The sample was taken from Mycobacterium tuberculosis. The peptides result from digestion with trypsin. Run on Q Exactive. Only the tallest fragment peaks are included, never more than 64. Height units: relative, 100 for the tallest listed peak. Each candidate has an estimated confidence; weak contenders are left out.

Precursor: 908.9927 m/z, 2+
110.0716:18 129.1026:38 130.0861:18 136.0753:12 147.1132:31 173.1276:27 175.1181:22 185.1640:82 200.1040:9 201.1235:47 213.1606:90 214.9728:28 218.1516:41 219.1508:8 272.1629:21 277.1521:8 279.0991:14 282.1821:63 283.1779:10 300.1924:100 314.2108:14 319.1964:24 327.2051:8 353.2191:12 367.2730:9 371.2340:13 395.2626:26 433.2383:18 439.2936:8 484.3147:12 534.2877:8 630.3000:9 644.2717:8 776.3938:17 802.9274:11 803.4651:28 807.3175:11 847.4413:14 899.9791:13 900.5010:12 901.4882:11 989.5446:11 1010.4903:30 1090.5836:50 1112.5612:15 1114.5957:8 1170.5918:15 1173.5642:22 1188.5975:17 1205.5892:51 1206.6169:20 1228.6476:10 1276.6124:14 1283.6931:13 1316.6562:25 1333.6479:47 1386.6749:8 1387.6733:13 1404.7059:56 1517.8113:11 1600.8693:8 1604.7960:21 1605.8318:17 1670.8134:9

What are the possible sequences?
VLSLAQDTADRLTNTAK
Confidence: confident

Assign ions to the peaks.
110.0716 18 ?
129.1026 38 y1-H2O
130.0861 18 y1-NH3
136.0753 12 ?
147.1132 31 y1
173.1276 27 ?
175.1181 22 ?
185.1640 82 a2
200.1040 9 int. AQ
201.1235 47 y2-NH3
213.1606 90 b2
214.9728 28 ?
218.1516 41 y2
219.1508 8 ?
272.1629 21 ?
277.1521 8 ?
279.0991 14 ?
282.1821 63 b3-H2O
283.1779 10 ?
300.1924 100 b3
314.2108 14 ?
319.1964 24 y3
327.2051 8 ?
353.2191 12 ?
367.2730 9 ?
371.2340 13 ?
395.2626 26 b4-H2O
433.2383 18 y4
439.2936 8 ?
484.3147 12 b5
534.2877 8 y5
630.3000 9 ?
644.2717 8 ?
776.3938 17 ?
802.9274 11 y15²⁺
803.4651 28 y7
807.3175 11 ?
847.4413 14 ?
899.9791 13 p-H2O²⁺
900.5010 12 y8-H2O
901.4882 11 y8-NH3
989.5446 11 y9
1010.4903 30 ?
1090.5836 50 y10
1112.5612 15 ?
1114.5957 8 ?
1170.5918 15 b11
1173.5642 22 ?
1188.5975 17 y11-NH3
1205.5892 51 y11
1206.6169 20 ?
1228.6476 10 ?
1276.6124 14 ?
1283.6931 13 b12
1316.6562 25 y12-NH3
1333.6479 47 y12
1386.6749 8 y13-H2O
1387.6733 13 y13-NH3
1404.7059 56 y13
1517.8113 11 y14
1600.8693 8 ?
1604.7960 21 y15
1605.8318 17 ?
1670.8134 9 ?